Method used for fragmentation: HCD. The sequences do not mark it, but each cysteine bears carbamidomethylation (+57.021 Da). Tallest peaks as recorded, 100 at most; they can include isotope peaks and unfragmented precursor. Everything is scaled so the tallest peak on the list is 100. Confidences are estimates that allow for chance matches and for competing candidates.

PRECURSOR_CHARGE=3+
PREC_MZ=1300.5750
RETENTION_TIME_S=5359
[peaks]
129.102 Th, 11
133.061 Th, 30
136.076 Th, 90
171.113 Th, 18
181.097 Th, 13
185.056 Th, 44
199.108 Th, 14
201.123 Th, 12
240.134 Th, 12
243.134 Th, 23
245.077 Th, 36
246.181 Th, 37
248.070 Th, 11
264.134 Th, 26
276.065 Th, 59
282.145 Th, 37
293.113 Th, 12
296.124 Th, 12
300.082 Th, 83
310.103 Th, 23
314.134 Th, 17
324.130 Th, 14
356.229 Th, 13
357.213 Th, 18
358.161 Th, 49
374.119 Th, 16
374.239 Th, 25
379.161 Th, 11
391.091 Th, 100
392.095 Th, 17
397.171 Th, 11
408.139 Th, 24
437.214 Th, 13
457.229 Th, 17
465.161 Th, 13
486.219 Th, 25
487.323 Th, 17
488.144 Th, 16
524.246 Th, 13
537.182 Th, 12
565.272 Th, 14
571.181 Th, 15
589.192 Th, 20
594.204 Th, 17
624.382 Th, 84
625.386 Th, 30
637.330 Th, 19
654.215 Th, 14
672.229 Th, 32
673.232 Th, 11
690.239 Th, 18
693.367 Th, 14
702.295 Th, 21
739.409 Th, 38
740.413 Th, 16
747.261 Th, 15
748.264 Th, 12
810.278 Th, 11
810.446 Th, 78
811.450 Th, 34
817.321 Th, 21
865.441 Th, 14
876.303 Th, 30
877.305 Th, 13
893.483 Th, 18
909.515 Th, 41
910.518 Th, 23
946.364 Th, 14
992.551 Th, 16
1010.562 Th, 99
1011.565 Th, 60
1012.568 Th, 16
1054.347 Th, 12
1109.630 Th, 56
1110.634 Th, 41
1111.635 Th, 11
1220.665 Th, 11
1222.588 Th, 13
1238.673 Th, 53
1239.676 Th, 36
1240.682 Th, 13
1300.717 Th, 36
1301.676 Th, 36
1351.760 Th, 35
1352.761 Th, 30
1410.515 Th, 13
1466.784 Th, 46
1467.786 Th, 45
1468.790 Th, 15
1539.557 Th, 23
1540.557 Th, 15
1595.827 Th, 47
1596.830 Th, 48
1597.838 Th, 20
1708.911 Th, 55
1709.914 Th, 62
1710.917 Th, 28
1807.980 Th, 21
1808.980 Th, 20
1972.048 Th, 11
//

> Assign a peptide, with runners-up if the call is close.
DCDPTTGETDDEGYEDEYVLEDLEVTVADHIQKV
Estimated confidence: 99%
Alternatives: none close

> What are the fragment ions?
391.091: b(3)
1010.562: y(9)
136.076: imm. Y
624.382: y(5)
810.446: y(7)
1709.914: y(15) 13C
1011.565: y(9) 13C
276.065: b(2)
1109.630: y(10)
1708.911: y(15)
1238.673: y(11)
358.161: internal-LED
1596.830: y(14) 13C
1595.827: y(14)
1466.784: y(13)
1467.786: y(13) 13C
909.515: y(8)
1110.634: y(10) 13C
739.409: y(6)
246.181: y(2)
1239.676: y(11) 13C
245.077: internal-DE
1351.760: y(12)
811.450: y(7) 13C
672.229: b(6)-18
876.303: b(8)
1352.761: y(12) 13C
625.386: y(5) 13C
1710.917: y(15) 13C2
374.239: y(3)
486.219: internal-PTTGE
408.139: internal-YED
243.134: internal-LE
910.518: y(8) 13C
1807.980: y(16)
1808.980: y(16) 13C
589.192: b(5)
1597.838: y(14) 13C2
690.239: b(6)
171.113: internal-VA
357.213: y(3)-17
314.134: internal-DPT
487.323: y(4)
457.229: internal-VLED
392.095: b(3) 13C
992.551: y(9)-18
488.144: b(4)
374.119: internal-EDE
1012.568: y(9) 13C2
740.413: y(6) 13C
1468.790: y(13) 13C2
747.261: b(7)
571.181: b(5)-18
199.108: internal-PT
324.130: internal-ADH
437.214: internal-ADHI
181.097: internal-PT-18
465.161: internal-DEGY
877.305: b(8) 13C
356.229: y(3)-18
1240.682: y(11) 13C2
201.123: internal-VT
748.264: b(7) 13C
296.124: internal-DPT-18
537.182: internal-YEDE
293.113: internal-YE
248.070: a(2)
1111.635: y(10) 13C2
1220.665: y(11)-18
673.232: b(6)-18 13C

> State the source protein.
Coatomer subunit gamma-1 (COPG1, Q9Y678), residues 734 to 767.

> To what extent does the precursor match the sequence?
Taking 1300.5652 as the calculated m/z, the error equals +7.5 ppm.

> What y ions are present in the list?
y2, y3, y4, y5, y6, y7, y8, y9, y10, y11, y12, y13, y14, y15 and y16.

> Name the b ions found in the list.
b2, b3, b4, b5, b6, b7 and b8.